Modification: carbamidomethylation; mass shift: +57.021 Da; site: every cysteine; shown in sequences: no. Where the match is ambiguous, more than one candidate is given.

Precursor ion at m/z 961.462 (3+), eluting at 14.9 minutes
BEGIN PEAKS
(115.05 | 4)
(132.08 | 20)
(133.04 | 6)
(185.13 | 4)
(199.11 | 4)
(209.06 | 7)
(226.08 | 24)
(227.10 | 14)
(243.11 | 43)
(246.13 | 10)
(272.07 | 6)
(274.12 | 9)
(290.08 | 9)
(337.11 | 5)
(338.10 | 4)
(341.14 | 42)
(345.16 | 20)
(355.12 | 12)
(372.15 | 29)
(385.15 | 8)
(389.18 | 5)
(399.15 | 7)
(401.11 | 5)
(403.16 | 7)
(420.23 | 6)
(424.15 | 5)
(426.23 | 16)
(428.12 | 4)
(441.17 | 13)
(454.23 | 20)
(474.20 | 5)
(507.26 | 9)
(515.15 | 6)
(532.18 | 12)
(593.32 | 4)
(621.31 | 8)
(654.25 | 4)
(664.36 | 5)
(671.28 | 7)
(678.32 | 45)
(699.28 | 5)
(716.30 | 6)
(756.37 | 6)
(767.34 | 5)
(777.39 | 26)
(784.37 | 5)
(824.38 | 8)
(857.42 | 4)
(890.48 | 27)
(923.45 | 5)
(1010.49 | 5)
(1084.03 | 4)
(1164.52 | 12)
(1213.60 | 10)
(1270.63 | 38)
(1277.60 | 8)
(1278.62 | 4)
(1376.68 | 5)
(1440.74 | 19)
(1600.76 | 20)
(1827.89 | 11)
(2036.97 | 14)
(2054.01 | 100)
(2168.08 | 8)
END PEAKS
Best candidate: NQECIALPENICGIGWHLVGNSCLK
Est. probability: 99%
Modifications: only the fixed ones; Chemical formula: C123H196N36O38S3; Calculated monoisotopic mass: 2881.3673 Da; Intensity explained: 79%; Backbone bonds with an ion: 17 of 24; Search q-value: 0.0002; Stretches of unproven order: N1-Q2, I5-A6, P8-E9, G13-I14, W16-H17, C23-K25
Fragment ions:
133.04  imm C(cam)
185.13  internal-IA
199.11  internal-PE-CO
226.08  b2-NH3
227.10  internal-PE
243.11  b2
246.13  internal-CI-CO
272.07  internal-EC-H2O
274.12  internal-CI
290.08  internal-EC
341.14  internal-PEN
345.16  internal-CIA
355.12  b3-NH3
372.15  b3
385.15  internal-ECI-H2O
403.16  internal-ECI
420.23  y3
454.23  internal-LPEN
474.20  internal-ECIA
507.26  y4
515.15  b4-NH3
532.18  b4
621.31  y5
671.28  internal-PENICG
678.32  y6
699.28  b6-NH3
716.30  b6
777.39  y7
857.42  y15²⁺
890.48  y8
1010.49  y9-NH3
1084.03  y19²⁺
1213.60  y10
1270.63  y11
1440.74  y13
1600.76  y14
1827.89  y16
2036.97  y18-NH3
2054.01  y18

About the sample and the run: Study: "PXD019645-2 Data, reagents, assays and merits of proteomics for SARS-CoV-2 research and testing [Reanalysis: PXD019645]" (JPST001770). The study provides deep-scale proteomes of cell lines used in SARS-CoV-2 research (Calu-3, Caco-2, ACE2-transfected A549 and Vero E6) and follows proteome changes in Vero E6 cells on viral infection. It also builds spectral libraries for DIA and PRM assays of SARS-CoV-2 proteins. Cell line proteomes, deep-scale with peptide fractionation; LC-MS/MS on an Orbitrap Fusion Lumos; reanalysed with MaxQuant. Protease for the digest: trypsin. Acquisition was done on Orbitrap Fusion Lumos.